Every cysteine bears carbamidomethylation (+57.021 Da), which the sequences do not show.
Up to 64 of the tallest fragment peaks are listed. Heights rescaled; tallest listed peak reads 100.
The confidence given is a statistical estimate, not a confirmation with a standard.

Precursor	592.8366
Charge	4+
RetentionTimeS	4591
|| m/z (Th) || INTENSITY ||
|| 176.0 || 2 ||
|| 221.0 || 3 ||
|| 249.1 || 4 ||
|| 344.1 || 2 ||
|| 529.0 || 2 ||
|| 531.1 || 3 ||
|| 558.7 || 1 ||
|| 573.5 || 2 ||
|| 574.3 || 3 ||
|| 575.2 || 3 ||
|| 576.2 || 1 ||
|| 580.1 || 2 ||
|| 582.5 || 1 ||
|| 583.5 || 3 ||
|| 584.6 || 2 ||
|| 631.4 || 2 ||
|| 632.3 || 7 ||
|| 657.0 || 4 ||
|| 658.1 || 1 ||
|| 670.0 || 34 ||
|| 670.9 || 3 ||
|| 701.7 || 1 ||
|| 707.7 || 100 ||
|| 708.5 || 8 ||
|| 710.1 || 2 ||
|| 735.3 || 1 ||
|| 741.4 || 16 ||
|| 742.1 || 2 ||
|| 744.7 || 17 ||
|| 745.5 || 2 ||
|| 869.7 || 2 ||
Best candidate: FTILRPQSLFGPHDKVFIPR
Posterior probability: 0.90
Formula: C113H174N30O26
Calculated monoisotopic mass: 2367.3216 Da
Bonds covered: 5 of 19
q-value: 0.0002
Peak identities: y10(2+) 583.5; y11(2+) 657.0; y16(3+) 632.3; y17(3+) 670.0; y18(3+) 707.7; b2 249.1; b3-H2O 344.1; a2 221.0; y19(3+) or y6-H2O 741.4

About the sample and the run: The peptides come from proteins digested with trypsin. Run on LTQ Orbitrap Elite, fragmented with CID. MS2 resolution: low (0.5 m/z tolerance).